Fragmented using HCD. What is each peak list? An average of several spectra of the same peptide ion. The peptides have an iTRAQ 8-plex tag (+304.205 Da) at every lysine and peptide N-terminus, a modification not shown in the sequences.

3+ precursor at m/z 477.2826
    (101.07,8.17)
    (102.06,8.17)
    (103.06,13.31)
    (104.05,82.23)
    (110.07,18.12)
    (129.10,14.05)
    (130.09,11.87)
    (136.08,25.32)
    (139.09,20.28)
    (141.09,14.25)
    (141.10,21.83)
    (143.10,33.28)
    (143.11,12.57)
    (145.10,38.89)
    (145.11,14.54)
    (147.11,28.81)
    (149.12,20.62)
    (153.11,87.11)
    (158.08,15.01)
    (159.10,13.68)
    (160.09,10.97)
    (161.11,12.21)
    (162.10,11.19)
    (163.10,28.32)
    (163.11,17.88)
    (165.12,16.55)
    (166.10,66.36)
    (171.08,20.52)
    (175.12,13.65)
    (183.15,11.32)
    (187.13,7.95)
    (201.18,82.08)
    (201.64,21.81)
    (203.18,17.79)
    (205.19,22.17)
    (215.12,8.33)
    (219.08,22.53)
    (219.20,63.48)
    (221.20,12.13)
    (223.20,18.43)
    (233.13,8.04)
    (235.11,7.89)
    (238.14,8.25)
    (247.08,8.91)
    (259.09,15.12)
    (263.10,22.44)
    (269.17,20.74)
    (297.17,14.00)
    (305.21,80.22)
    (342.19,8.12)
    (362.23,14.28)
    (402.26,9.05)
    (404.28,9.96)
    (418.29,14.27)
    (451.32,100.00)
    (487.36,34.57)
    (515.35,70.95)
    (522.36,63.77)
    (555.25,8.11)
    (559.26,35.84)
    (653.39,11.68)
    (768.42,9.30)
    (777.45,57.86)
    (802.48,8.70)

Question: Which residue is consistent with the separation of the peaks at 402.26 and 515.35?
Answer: Peak-to-peak difference 113.09; matches leucine or isoleucine (L/I), residue mass 113.08.

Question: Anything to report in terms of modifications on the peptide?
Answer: None.

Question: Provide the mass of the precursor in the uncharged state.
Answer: 1428.826 Da [(m/z − 1.00728) × 3].

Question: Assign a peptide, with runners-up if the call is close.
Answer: PLFDMAK [near certain]

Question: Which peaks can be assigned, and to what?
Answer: y1 at 451.32, imm M at 104.05, whole tag at 305.21, b2 at 515.35, y2 at 522.36, b4 at 777.45, a2 at 487.36, y3 at 653.39, y4 at 768.42, b1 at 402.26

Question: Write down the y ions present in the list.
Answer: y1, y2, y3 and y4.